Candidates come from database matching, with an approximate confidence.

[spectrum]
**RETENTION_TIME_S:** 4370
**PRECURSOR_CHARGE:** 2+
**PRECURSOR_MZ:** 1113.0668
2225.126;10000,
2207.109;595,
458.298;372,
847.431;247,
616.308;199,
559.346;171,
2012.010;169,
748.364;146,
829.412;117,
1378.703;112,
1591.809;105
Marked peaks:
458.298  y4
559.346  y5 +T
1378.703  y12
1591.809  y14 +NV
2012.010  y18
748.364  b8
847.431  b9 +V
616.308  b7-18
2225.126  prec
First choice: GGVYGTVNVYGDFSHLTPTIK
Confidence in the match: probable
Modified residues: none; Chemical formula: C102H153N25O31; Backbone bonds with an ion: 6 of 20; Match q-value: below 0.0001; Organism: Flavobacterium johnsoniae; Residues whose order the peaks leave open: G1-V3, Y4-V7, Y10-L16, P18-K21

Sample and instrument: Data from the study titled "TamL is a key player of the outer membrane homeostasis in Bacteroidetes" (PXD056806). Organism(s): Flavobacterium johnsoniae. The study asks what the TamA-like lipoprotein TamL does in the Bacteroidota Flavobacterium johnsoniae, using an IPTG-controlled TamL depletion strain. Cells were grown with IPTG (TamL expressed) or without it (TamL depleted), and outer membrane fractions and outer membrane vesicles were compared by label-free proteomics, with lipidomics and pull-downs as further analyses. Experimental condition: medium: CYE medium. The enzyme used for digestion was trypsin. The instrument was timsTOF Pro.